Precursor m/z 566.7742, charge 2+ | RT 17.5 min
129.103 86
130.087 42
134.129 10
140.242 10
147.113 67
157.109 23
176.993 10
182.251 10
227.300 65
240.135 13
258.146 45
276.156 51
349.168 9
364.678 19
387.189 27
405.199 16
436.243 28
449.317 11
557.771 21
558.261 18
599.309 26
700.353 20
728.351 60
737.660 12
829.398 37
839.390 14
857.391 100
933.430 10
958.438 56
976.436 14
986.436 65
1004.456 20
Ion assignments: 147.113 -> y(1)+ +K | 276.156 -> y(2)+ +E | 405.199 -> y(3)+ +E | 976.436 -> y(8)+ | 436.243 -> b(4)+ | 599.309 -> b(5)+ +Y | 728.351 -> b(6)+ +E | 364.678 -> b(6)++ | 857.391 -> b(7)+ +E | 986.436 -> b(8)+ +E | 129.103 -> y(1)-H2O+ | 130.087 -> y(1)-NH3+ | 258.146 -> y(2)-H2O+ | 387.189 -> y(3)-H2O+ | 958.438 -> y(8)-H2O+ | 700.353 -> a(6)+ | 829.398 -> a(7)+ | 557.771 -> parent-H2O++ | 558.261 -> parent-NH3++
Call: RHAAYEEEK (0.99)
Modifications: none; Chemical formula: C48H73N15O17; Error: +2.6 ppm; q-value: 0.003; Order not shown by the fragments: H2-A4

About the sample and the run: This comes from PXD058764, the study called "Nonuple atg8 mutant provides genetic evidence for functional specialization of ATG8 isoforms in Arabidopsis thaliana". Sample species: Arabidopsis thaliana. Experimental condition: strain: Col-0; material: seedlings, 7-day-old; extract: streptavidin pull-down of biotinylated proteins, on-bead trypsin digest. The enzyme used for digestion was trypsin. The instrument in this experiment was Orbitrap Exploris 480; ions were fragmented by HCD.